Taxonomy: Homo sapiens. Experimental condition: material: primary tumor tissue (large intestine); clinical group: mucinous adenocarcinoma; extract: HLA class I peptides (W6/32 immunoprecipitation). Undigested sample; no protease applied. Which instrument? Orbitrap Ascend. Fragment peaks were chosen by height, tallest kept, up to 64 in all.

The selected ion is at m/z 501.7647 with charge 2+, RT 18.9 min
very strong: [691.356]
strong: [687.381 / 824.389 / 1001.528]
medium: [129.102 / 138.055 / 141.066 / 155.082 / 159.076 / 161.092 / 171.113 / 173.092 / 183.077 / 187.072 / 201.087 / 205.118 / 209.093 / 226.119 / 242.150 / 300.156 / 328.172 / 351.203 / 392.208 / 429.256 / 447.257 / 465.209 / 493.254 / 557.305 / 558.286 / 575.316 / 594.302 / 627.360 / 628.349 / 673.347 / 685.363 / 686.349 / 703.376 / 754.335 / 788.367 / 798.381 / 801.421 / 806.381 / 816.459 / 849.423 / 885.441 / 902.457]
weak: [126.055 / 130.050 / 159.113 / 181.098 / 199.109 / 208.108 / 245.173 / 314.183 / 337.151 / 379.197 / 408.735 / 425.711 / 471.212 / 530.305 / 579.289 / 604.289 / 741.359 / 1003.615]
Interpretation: GEIQQNKSV
Est. probability: 99%
Alternatives: -
Modified residues: none; Monoisotopic mass: 1001.5142 Da; Error: +0.7 ppm; Backbone bonds with an ion: 6 of 8; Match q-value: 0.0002; From protein: Zinc finger CCHC domain-containing protein 8 (ZCCHC8, Q6NZY4); Position in protein: 349-357; Organism: Homo sapiens; Observed mass: 1001.515 Da; Residues whose order the peaks leave open: G1-E2, N6-K7
Peaks accounted for:
* 159.076 = a2
* 187.072 = b2
* 205.118 = y2
* 300.156 = b3
* 408.735 = y7^2
* 447.257 = y4
* 493.254 = precursor-17^2
* 557.305 = y5-18
* 558.286 = y5-17
* 575.316 = y5
* 685.363 = y6-18
* 686.349 = y6-17
* 703.376 = y6
* 816.459 = y7
* 885.441 = b8